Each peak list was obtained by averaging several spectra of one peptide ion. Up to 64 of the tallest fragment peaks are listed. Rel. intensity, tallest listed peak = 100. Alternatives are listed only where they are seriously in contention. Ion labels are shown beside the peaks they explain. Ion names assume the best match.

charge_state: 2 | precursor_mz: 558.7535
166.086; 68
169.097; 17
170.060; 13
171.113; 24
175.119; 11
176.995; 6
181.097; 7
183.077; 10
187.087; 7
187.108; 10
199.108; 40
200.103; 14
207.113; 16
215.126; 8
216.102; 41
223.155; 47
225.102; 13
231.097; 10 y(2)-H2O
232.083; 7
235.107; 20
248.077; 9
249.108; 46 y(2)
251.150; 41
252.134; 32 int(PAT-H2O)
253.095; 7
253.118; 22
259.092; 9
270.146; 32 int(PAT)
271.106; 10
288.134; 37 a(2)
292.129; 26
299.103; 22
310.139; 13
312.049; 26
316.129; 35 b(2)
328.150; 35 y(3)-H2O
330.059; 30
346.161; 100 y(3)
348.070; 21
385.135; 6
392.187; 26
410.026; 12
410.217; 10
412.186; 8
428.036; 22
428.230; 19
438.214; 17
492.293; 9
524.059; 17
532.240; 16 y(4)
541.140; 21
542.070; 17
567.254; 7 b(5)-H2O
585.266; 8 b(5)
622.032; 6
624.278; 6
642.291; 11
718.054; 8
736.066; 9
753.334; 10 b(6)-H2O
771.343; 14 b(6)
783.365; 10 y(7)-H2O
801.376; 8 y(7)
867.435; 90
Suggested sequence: WEPATWPTE, probability 99%
Chemical formula: C53H69N11O16; Explained intensity: 30%; Order not fixed by the main ion series: W1-E2, P3-T5, T8-E9

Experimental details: Organism of origin: Escherichia coli. Frag. method: HCD.